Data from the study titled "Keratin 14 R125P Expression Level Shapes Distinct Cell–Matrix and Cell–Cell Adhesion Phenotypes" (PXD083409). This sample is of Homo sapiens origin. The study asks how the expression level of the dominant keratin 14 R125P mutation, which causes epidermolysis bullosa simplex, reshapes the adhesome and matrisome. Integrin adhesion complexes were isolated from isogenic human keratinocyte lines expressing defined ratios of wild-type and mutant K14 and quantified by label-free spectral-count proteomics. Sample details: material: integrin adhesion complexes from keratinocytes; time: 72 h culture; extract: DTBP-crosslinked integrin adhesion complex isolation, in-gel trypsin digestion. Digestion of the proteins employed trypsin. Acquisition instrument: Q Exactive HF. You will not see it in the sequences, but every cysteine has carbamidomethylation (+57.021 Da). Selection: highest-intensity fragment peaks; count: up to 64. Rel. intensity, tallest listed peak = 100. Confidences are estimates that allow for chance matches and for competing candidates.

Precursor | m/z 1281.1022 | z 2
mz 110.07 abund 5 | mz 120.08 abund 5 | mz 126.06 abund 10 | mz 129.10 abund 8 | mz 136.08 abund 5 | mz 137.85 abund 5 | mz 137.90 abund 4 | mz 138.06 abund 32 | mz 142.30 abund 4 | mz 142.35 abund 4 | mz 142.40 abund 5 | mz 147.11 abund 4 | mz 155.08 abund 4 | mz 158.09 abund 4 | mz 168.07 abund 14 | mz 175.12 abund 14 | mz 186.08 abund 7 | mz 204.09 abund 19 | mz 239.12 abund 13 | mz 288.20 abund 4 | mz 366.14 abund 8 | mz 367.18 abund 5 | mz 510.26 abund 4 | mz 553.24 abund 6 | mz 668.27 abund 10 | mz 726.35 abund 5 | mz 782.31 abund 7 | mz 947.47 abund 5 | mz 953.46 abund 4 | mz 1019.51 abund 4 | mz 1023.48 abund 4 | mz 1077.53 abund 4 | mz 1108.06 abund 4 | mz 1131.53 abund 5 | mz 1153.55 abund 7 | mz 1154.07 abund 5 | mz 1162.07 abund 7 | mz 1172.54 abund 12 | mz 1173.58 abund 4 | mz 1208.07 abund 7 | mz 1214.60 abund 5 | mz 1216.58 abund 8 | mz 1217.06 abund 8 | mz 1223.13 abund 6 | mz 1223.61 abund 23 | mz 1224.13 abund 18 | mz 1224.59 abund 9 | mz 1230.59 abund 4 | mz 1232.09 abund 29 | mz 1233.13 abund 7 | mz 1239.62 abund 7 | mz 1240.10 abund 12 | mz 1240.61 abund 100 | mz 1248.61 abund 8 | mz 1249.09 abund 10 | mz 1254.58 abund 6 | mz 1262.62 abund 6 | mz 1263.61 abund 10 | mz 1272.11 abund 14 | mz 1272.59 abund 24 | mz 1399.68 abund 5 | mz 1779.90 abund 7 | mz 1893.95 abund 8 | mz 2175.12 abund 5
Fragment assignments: 147.11 = y1; 510.26 = y4; 953.46 = y8; 1224.59 = y10; 1779.90 = y16; 1893.95 = y17; 947.47 = y17^2; 1162.07 = y21^2; 1230.59 = y22^2; 239.12 = b2; 367.18 = b3; 553.24 = b5; 668.27 = b6; 782.31 = b7; 1172.54 = b21^2; 1208.07 = b22^2; 129.10 = y1-H2O; 1153.55 = y21-NH3^2; 1272.11 = parent-H2O^2; 1272.59 = parent-NH3^2; 110.07 = imm. H; 136.08 = imm. Y
Best hit: THQGEN(deam)NGLANSIRDSLNEYEAK
Estimated probability: 98%
Other contenders: none
Formula: C105H165N33O42
Error: +4.2 ppm
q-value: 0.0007
Protein match: Laminin subunit alpha-3 (LAMA3, Q16787)
Measured neutral mass: 2560.190 Da
Order not shown by the fragments: G4-E5, G8-I13, R14-D15, S16-E19, Y20-E21